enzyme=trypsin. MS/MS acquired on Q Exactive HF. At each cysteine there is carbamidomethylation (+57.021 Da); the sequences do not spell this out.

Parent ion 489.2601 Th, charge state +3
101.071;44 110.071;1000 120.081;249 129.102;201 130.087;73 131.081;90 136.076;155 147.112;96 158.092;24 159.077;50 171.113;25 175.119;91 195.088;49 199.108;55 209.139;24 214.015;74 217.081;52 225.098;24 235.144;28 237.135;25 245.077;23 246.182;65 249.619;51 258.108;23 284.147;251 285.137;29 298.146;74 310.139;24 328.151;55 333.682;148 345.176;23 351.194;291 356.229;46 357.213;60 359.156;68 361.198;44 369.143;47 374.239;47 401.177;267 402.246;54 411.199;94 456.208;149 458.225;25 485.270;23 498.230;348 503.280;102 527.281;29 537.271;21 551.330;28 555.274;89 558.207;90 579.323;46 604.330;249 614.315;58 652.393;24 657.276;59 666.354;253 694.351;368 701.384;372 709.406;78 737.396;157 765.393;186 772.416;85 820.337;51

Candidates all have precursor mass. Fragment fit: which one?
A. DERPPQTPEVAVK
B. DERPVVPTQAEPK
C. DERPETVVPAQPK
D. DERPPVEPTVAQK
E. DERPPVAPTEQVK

Candidate E. Count of matched b and y ions: 7 for A, 5 for B, 5 for C, 8 for D and 15 for E.

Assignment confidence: 0.99
Identified fragments:
701.384: y6
694.351: b6
498.230: b4
351.194: y6²⁺
401.177: b3
666.354: a6
604.330: y5
129.102: y1-H2O
765.393: b7
737.396: a7
456.208: PTEQ internal
503.280: y4
147.112: y1
555.274: PTEQV internal
772.416: y7
298.146: b5²⁺
130.087: y1-NH3
359.156: TEQ internal
246.182: y2
357.213: y3-NH3
328.151: PTE internal
217.081: a2
249.619: b4²⁺
374.239: y3
356.229: y3-H2O
101.071: Imm-Q
458.225: TEQV internal
310.139: PTE-H2O internal
485.270: y4-H2O
245.077: b2